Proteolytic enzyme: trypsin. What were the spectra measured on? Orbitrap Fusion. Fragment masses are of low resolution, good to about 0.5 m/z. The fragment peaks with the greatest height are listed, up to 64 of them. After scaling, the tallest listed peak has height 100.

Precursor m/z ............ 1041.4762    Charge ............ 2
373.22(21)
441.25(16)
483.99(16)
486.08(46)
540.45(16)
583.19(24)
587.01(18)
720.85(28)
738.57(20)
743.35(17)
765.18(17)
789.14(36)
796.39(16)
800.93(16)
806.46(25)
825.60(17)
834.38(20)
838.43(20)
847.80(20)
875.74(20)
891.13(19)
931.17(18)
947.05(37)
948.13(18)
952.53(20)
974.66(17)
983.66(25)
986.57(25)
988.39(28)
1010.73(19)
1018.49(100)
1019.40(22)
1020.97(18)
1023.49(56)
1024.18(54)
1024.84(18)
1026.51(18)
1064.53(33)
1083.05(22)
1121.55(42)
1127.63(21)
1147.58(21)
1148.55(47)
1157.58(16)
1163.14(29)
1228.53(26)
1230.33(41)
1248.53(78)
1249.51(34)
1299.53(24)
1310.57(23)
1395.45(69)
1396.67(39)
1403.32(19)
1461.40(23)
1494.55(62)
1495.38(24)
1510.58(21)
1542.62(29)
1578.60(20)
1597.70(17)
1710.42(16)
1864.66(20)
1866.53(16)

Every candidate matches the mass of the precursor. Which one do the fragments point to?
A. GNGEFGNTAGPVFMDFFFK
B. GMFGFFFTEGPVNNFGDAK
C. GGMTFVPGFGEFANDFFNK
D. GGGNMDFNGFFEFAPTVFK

B fits best.

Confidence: 0.99
Peak annotations:
ion	m/z
y10	1018.49
y12	1248.53
y13	1395.45
b10	1121.55
y12 M+1	1249.51
b9	1064.53
y14	1542.62
a7	806.46
b12-H2O	1299.53
y10 M+1	1019.40
y4-NH3	373.22
y11	1147.58
b17	1864.66
b7	834.38
y7	765.18
b5	540.45